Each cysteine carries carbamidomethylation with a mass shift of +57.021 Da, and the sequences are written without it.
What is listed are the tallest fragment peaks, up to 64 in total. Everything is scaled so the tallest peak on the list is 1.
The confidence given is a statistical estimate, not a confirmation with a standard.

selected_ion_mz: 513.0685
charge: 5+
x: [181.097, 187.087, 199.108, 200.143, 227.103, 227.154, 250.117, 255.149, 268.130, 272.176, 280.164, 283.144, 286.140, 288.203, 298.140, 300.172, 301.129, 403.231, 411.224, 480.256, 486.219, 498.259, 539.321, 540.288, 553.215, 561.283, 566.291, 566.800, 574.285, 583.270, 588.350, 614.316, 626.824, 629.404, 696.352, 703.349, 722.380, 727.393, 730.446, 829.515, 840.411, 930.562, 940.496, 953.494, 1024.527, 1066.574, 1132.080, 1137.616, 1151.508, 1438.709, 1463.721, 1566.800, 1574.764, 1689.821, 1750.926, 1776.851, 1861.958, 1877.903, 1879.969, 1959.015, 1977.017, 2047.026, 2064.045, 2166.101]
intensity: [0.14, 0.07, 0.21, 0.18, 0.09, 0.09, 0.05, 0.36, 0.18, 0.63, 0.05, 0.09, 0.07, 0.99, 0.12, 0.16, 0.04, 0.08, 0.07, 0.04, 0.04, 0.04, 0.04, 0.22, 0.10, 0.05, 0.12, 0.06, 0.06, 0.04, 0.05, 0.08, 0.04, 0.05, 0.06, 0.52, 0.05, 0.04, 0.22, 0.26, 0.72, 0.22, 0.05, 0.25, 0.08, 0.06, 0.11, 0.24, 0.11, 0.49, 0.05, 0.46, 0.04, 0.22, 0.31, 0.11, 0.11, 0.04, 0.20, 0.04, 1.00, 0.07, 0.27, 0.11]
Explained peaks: 288.203 = y2, 403.231 = y3, 540.288 = y4, 703.349 = y5, 840.411 = y6, 953.494 = y7, 1066.574 = y8, 1137.616 = y9, 626.824 = y10++, 1438.709 = y12, 1566.800 = y13, 1750.926 = y15, 1879.969 = y16, 940.496 = y16++, 1977.017 = y17, 2064.045 = y18, 300.172 = b2, 1861.958 = y16-H2O, 1959.015 = y17-H2O, 2047.026 = y18-NH3, 480.256 = b4-H2O, 272.176 = a2, 181.097 = int PT-H2O, 199.108 = int PT, 227.103 = int PE, 268.130 = int PTS-H2O, 286.140 = int PTS, 298.140 = int PEA, 301.129 = int HY, 411.224 = int PEAL, 539.321 = int PEALK, 553.215 = int HYHD, 583.270 = int PTSPEA
Peptide call: WLPTSPEALKGEDALIHYHDLR - almost certain, 99%
Modified residues: none | Molecular formula: C117H177N31O34 | Monoisotopic mass: 2560.3074 Da | Share of listed intensity explained: 72% | Backbone bonds with an ion: 16 of 21 | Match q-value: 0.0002 | Protein match: Major facilitator superfamily (MFS) profile domain-containing protein (SMACR_08346, A0A8S8ZNA1) | Species: Sordaria macrospora | Neutral mass: 2560.306 Da

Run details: The origin of the sample is Sordaria macrospora. The study asks which proteins interact with the putative nucleoporin POM33 in Sordaria macrospora, and whether it anchors the STRIPAK complex. TagRFP-T pulldowns from a POM33-TagRFP-T complemented deletion strain were compared with a free TagRFP-T control strain, with three biological replicates in two independent experiments, followed by label-free quantification. Conditions of this sample: material: mycelium; medium: biomalt maize medium (BMM), liquid; time: 3 days growth; extract: anti-TagRFP-T pulldown, in-gel tryptic digest. Digestion was done with trypsin. Instrument used: Q Exactive HF. Fragment peaks have been charge-reduced to 1+ wherever their charge could be determined.